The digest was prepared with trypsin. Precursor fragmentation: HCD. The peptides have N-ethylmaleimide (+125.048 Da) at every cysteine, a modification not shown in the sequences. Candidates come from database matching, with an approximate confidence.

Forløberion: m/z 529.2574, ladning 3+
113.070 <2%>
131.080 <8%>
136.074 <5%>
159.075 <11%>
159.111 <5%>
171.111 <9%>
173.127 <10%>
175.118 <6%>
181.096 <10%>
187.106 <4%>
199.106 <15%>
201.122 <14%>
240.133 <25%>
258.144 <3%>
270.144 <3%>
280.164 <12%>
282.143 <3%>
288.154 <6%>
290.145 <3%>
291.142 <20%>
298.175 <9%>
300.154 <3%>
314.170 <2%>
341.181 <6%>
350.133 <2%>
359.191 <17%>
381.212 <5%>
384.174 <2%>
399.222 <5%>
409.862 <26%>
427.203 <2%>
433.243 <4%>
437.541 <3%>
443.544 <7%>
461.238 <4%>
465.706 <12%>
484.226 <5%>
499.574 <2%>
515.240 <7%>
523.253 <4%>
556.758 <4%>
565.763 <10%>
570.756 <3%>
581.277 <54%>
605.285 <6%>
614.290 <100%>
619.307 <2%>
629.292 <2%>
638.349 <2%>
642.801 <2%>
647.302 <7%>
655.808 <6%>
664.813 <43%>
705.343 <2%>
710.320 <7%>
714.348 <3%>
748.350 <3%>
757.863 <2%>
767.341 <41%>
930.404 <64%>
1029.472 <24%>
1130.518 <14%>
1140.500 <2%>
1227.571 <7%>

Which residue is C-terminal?
R (arginine).

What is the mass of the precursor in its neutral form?
1584.750 Da. Working: subtract the proton mass 1.00728 from the m/z, then multiply by 3.

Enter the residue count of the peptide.
Length: 15 residues.

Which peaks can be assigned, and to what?
ion	m/z
y1 +R	175.118
y2 +D	290.145
y3 +H	427.203
y4 +G	484.226
y5 +P	581.277
y5++	291.142
y6 +E	710.320
y7 +G	767.341
y7++	384.174
y8 +Y	930.404
y8++	465.706
y9 +V	1029.472
y9++	515.240
y10 +T	1130.518
y10++	565.763
y11 +P	1227.571
y11++	614.290
y12++ +T	664.813
y12+++	443.544
y13++ +V	714.348
y14++ +S	757.863
b2 +AS	159.075
b3 +V	258.144
b4 +T	359.191
y10-H2O++	556.758
y11-H2O++	605.285
y12-H2O++	655.808
y13-H2O++	705.343
b3-H2O	240.133
b4-H2O	341.181
b7-H2O	638.349
a2	131.080
prec-H2O+++	523.253
internal-SV-CO	159.111
internal-TP-CO	171.111
internal-VT-CO	173.127
internal-TP-H2O	181.096
internal-SV	187.106
internal-TP	199.106
internal-VT	201.122
internal-SVT-H2O	270.144
internal-VTP-H2O	280.164
internal-TPT-H2O	282.143
internal-SVT	288.154
internal-VTP	298.175
internal-TPT	300.154
internal-YGE	350.133
internal-VTPT	399.222
internal-PTVY	461.238
internal-PTVYGE	647.302
Imm-Y	136.074

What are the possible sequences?
- ASVTPTVYGEPGHDR 0.99